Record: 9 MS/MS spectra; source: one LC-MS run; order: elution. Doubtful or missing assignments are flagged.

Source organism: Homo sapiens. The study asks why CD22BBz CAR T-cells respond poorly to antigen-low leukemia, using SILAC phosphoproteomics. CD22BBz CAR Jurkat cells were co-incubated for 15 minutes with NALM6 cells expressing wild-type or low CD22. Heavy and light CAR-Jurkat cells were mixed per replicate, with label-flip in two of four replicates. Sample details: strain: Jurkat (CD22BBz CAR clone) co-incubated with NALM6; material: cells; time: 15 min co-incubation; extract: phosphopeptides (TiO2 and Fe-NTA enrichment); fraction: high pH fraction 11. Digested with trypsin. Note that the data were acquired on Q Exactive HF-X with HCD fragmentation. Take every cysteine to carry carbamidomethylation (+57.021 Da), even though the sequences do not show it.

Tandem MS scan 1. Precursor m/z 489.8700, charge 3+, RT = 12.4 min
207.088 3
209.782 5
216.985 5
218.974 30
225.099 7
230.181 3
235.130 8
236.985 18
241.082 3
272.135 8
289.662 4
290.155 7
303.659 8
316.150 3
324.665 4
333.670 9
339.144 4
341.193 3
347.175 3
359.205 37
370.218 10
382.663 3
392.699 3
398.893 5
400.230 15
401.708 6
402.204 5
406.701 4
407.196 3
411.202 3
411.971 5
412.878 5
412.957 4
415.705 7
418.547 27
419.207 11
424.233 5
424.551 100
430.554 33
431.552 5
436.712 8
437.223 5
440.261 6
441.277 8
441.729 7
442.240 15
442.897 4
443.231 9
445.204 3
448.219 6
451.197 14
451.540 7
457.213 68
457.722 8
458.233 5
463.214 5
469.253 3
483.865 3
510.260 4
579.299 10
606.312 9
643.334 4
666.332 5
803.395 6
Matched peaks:
457.213 → precursor-H3PO4+++
359.205 → y(3)
400.230 → b(3)
442.240 → y(4)-H3PO4
579.299 → y(5)-H3PO4
333.670 → y(6)-H3PO4++
606.312 → b(5)-H3PO4
272.135 → b(2)
303.659 → b(5)-H3PO4++
235.130 → b(4)-H3PO4++
415.705 → b(7)-H3PO4++
290.155 → y(5)-H3PO4++
803.395 → y(7)-H3PO4
402.204 → y(7)-H3PO4++
666.332 → y(6)-H3PO4
339.144 → y(5)++
469.253 → b(4)-H3PO4
347.175 → b(6)-H3PO4++
382.663 → y(6)++
483.865 → precursor-H2O+++
341.193 → y(3)-H2O
Putative IDs: {"RDKS(ph)HSHT(ph)PSR": 0.99}
Monoisotopic mass: 1466.5817 Da | Intensity explained: 36% | From protein: Serine/arginine repetitive matrix protein 2 (SRRM2, Q9UQ35) | Order not shown by the fragments: R1-D2, S4-H5, H7-T8, P9-R11

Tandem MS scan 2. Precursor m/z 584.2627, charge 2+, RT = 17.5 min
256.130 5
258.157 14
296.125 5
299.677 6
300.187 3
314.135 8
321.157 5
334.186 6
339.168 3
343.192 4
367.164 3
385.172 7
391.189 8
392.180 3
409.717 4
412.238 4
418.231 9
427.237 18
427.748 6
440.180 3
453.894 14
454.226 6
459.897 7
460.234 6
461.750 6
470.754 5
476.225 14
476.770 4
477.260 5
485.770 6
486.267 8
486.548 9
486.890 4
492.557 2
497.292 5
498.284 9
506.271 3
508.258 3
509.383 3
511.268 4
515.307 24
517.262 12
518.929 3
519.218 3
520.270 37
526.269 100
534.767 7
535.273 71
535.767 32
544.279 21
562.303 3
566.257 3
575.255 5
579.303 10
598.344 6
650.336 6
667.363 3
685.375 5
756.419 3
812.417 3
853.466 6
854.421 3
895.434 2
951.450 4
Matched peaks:
535.273 → precursor-H3PO4++
515.307 → y(4)
427.237 → y(8)-H3PO4++
476.225 → y(8)++
498.284 → y(4)-NH3
314.135 → b(3)
385.172 → b(4)
853.466 → y(8)-H3PO4
598.344 → y(5)-H3PO4
299.677 → y(5)-H3PO4++
470.754 → y(9)-H3PO4++
256.130 → int(SPA)
497.292 → y(4)-H2O
685.375 → y(6)-H3PO4
296.125 → b(3)-H2O
575.255 → precursor-H2O++
951.450 → y(8)
343.192 → y(6)-H3PO4++
756.419 → y(7)-H3PO4
392.180 → y(6)++
367.164 → b(4)-H2O
895.434 → b(9)-H3PO4
Putative IDs: {"(ac)-SSPAST(ph)PSRR": 0.98}
Monoisotopic mass: 1166.5081 Da | Intensity explained: 35% | From protein: DNA replication licensing factor MCM4 (MCM4, P33991) | Order not shown by the fragments: S1-S2, S5-T6, P7-R10

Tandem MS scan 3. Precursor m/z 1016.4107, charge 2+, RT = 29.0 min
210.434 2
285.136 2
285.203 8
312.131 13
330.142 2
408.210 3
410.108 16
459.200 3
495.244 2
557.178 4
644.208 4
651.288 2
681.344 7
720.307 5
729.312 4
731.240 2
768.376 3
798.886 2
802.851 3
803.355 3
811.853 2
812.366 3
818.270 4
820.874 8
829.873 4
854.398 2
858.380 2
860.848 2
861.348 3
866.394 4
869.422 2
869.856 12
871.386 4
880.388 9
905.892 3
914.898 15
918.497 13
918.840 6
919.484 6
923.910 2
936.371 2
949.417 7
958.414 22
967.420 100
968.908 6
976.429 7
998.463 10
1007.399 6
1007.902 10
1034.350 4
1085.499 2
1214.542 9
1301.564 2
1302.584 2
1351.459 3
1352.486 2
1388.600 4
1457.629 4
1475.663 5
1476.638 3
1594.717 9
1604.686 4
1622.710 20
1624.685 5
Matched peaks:
967.420 → precursor-H3PO4++
1622.710 → b(16)
410.108 → y(3)
914.898 → b(18)-H3PO4++
312.131 → y(3)-H3PO4
998.463 → b(10)
1007.902 → precursor-NH3++
880.388 → b(17)++
1594.717 → a(16)
1214.542 → b(12)
681.344 → b(7)
1007.399 → precursor-H2O++
644.208 → y(5)
729.312 → b(15)-H2O++
1457.629 → b(15)-H2O
1604.686 → b(16)-H2O
1034.350 → y(9)
557.178 → y(4)
818.270 → y(7)
871.386 → b(17)-H2O++
1388.600 → b(14)
861.348 → y(17)-H3PO4++ iso1
1351.459 → y(12)
803.355 → b(16)-H2O++ iso1
459.200 → y(4)-H3PO4
768.376 → b(8)
408.210 → b(4)
802.851 → b(16)-H2O++
860.848 → y(17)-H3PO4++
651.288 → b(13)++
1301.564 → b(13)
495.244 → b(5)
285.136 → int(FH)
731.240 → y(6)
936.371 → y(9)-H3PO4
1085.499 → b(11)
811.853 → b(16)++
869.422 → b(9)
Putative IDs: {"RGGHSSVSTESESSSFHS(ph)S": 0.95}
Monoisotopic mass: 2030.7967 Da | Intensity explained: 68% | From protein: C-X-C chemokine receptor type 4 (CXCR4, P61073) | Order not shown by the fragments: R1-H4, S6-V7, S18-S19

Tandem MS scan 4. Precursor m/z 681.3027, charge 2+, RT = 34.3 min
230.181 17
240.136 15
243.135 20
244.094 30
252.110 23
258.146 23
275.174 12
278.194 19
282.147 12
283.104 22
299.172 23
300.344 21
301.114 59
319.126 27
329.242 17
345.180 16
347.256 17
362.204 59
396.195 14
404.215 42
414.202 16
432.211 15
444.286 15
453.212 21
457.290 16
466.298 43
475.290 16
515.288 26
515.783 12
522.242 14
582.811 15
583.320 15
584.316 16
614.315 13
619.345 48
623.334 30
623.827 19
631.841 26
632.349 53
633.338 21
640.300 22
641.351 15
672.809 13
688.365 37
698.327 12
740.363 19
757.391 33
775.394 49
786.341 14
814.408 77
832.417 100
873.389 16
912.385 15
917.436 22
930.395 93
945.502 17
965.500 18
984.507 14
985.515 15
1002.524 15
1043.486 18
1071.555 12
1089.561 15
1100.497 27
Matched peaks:
832.417 → y(9)-H3PO4
930.395 → y(9)
301.114 → b(4)-H2O
362.204 → y(3)
775.394 → y(8)-H3PO4
619.345 → y(6)
404.215 → a(5)
688.365 → y(7)-H3PO4
244.094 → b(3)-H2O
1100.497 → y(11)
319.126 → b(4)
258.146 → y(2)-NH3
1043.486 → y(10)
945.502 → y(10)-H3PO4
475.290 → y(4)
414.202 → b(5)-H2O
345.180 → y(3)-NH3
1002.524 → y(11)-H3PO4
432.211 → b(5)
912.385 → y(9)-H2O
1089.561 → y(12)-H3PO4
522.242 → y(10)++
786.341 → y(7)
275.174 → y(2)
Putative IDs: {"SSSGLGSS(ph)GSLSQK": 0.95}
Monoisotopic mass: 1360.5872 Da | Intensity explained: 48% | From protein: Mediator of RNA polymerase II transcription subunit 1 (MED1, Q15648) | Order not shown by the fragments: G6-S7, G9-S10, Q13-K14

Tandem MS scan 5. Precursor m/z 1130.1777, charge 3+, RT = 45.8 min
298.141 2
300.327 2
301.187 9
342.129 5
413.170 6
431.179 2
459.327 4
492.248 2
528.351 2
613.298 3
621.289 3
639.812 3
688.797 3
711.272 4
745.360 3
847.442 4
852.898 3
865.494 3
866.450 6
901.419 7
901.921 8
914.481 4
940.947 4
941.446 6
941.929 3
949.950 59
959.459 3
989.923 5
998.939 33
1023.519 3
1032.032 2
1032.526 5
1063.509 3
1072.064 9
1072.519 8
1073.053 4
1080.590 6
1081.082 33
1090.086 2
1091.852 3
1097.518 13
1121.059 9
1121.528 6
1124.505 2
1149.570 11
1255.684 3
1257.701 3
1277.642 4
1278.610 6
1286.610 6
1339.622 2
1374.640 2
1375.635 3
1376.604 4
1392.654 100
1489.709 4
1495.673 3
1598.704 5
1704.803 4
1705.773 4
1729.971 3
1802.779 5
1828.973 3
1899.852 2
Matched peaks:
1392.654 → b(15)
949.950 → y(19)-H3PO4++
998.939 → y(19)++
1097.518 → precursor-H3PO4+++
1149.570 → b(12)
301.187 → y(3)
901.921 → y(18)-H3PO4++ iso1
901.419 → y(18)-H3PO4++
1278.610 → y(13)-H3PO4
866.450 → b(9)
989.923 → y(19)-H2O++
1802.779 → y(17)
1376.604 → y(13)
1704.803 → y(17)-H3PO4
711.272 → y(7)
1277.642 → b(14)
1489.709 → b(16)
621.289 → int(PPPAEE)
613.298 → y(7)-H3PO4
745.360 → b(16)++
688.797 → y(13)++
852.898 → y(17)-H3PO4++
1495.673 → b(31)-H3PO4++
1375.635 → b(15)-NH3
639.812 → y(13)-H3PO4++
1124.505 → precursor-NH3+++
1374.640 → b(15)-H2O
492.248 → int(PPPAE)
1339.622 → b(27)++
298.141 → int(PAE)
Putative IDs: {"ASASRPQPAPADGADPPPAEEPEARPDGEGS(ph)PGK": 0.90}
Monoisotopic mass: 3387.5005 Da | Intensity explained: 65% | From protein: Breakpoint cluster region protein (BCR, P11274) | Order not shown by the fragments: A1-A9, P10-D12, G13-A14, P18-E21, P22-D27, G28-S31, P32-K34

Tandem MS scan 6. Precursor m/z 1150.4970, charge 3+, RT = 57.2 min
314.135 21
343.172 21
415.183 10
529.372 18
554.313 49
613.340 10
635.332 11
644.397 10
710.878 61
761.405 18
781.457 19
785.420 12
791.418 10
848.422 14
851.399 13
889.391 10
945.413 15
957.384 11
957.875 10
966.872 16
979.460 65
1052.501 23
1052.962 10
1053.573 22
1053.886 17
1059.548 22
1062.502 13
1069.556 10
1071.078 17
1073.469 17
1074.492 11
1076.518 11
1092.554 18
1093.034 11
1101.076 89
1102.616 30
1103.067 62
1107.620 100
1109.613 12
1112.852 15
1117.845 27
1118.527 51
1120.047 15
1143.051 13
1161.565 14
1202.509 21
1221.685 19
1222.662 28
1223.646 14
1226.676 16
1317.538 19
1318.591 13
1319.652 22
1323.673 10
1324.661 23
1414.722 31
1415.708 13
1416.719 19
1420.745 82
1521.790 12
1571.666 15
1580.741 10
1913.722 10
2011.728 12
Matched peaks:
1107.620 → y(11)
1420.745 → y(14)
710.878 → y(14)++
554.313 → y(11)++
1222.662 → y(12)
1117.845 → precursor-H3PO4+++
1202.509 → b(10)
314.135 → int(PTD)
343.172 → b(3)
1317.538 → b(11)
781.457 → y(7)
761.405 → y(15)++
529.372 → y(5)
1073.469 → b(9)
945.413 → b(8)
1521.790 → y(15)
2011.728 → b(17)-H2O
1323.673 → y(13)
644.397 → y(6)
415.183 → int(TPTD)
Putative IDs: {"GERPTM(ox)QEQEDS(ph)EEGETPTDPSAAHDGIVIK": 0.85, "another sequence or form": 0.15}
Monoisotopic mass: 3448.4614 Da | Intensity explained: 40% | From protein: Zinc finger protein 777 (ZNF777, Q9ULD5) | Order not shown by the fragments: G1-R3, P4-E8, S12-E16, P21-A24, G27-K31

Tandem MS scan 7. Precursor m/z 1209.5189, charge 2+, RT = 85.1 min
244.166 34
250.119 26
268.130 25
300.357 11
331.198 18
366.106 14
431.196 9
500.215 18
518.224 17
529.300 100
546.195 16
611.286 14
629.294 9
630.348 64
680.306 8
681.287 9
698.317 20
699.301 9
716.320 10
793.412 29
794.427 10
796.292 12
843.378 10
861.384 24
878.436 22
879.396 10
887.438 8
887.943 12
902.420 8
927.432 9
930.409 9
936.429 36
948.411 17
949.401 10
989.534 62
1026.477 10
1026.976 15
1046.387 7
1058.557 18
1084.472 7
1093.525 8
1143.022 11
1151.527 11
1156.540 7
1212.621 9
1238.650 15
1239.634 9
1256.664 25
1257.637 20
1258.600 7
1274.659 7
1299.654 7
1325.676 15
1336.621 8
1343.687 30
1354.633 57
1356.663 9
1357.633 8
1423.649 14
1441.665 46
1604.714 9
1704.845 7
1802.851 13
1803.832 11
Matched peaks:
529.300 → y(5)
630.348 → y(6)
989.534 → y(9)
1354.633 → y(12)
1441.665 → y(13)
936.429 → y(17)-H3PO4++
244.166 → y(2)
1343.687 → y(13)-H3PO4
793.412 → y(7)
1256.664 → y(12)-H3PO4
331.198 → y(3)
1058.557 → y(10)-H3PO4
518.224 → b(5)-H3PO4
366.106 → int(PTS(ph))
1423.649 → y(13)-H2O
796.292 → b(7)-H2O
879.396 → b(8)-H3PO4
431.196 → b(4)-H2O
629.294 → y(11)++
1336.621 → y(12)-H2O
1704.845 → y(16)-H3PO4
1046.387 → b(9)-H2O
1156.540 → y(10)
1084.472 → y(19)++
Putative IDs: {"YSPTS(ph)PTYSPTS(ph)PVYTPTSPK": 0.90}
Monoisotopic mass: 2417.0117 Da | Intensity explained: 56% | From protein: DNA-directed RNA polymerase II subunit RPB1 (POLR2A, P24928) | Order not shown by the fragments: Y1-S2, P3-Y8, P13-V14, P17-T18, P20-K21

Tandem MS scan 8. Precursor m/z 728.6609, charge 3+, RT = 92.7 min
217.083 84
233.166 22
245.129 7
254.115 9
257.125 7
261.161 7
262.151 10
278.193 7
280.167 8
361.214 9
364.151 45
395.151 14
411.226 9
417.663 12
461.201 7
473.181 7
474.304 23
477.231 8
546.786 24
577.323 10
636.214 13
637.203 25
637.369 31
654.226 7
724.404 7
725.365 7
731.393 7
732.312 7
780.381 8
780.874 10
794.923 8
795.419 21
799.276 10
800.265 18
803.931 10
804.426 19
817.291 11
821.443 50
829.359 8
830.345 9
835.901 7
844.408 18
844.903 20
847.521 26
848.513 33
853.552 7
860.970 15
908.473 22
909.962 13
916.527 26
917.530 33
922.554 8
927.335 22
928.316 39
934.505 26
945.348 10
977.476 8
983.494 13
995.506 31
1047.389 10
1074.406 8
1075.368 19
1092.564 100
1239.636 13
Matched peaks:
1092.564 → y(10)
217.083 → int(TD)
821.443 → y(7)
364.151 → int(FTD)
928.316 → b(7)-NH3
995.506 → y(9)
637.203 → b(5)-NH3
546.786 → y(10)++
908.473 → y(8)
927.335 → b(7)-H2O
804.426 → y(7)-NH3
800.265 → b(6)-NH3
1239.636 → y(11)
636.214 → b(5)-H2O
817.291 → b(6)
799.276 → b(6)-H2O
945.348 → b(7)
577.323 → y(5)
411.226 → y(7)++
1074.406 → b(8)-H2O
654.226 → b(5)
245.129 → int(FP)
461.201 → int(PFTD)
473.181 → b(7)++
Putative IDs: {"QRS(ph)SDYQFPSSPFTDTLK": 0.65, "QRSS(ph)DYQFPSSPFTDTLK": 0.25}
The peaks do not settle the modification site.
From protein: Protein TASOR (TASOR, Q9UK61)

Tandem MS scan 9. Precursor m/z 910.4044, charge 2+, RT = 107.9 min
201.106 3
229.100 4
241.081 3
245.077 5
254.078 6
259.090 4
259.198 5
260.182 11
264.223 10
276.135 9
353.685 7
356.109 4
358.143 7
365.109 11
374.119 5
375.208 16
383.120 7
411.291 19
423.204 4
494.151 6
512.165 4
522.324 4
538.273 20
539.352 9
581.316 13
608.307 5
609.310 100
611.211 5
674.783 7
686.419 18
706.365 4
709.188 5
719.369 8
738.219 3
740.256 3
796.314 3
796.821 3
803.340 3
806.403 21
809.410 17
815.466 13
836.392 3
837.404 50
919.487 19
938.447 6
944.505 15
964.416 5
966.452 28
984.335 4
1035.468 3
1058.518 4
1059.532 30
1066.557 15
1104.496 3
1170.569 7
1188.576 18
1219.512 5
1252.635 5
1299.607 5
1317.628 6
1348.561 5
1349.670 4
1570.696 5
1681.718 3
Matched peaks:
806.403 → y(8)
919.487 → y(9)
1066.557 → y(10)
719.369 → y(7)
1252.635 → y(11)
803.340 → b(7)-H3PO4
Putative IDs: {"TSDS(ph)PWFLSGSETLGR": 0.55, "T(ph)SDSPWFLSGSETLGR": 0.20, "TS(ph)DSPWFLSGSETLGR": 0.10}
The peaks do not settle the modification site.
From protein: E3 ubiquitin-protein ligase UBR5 (UBR5, O95071)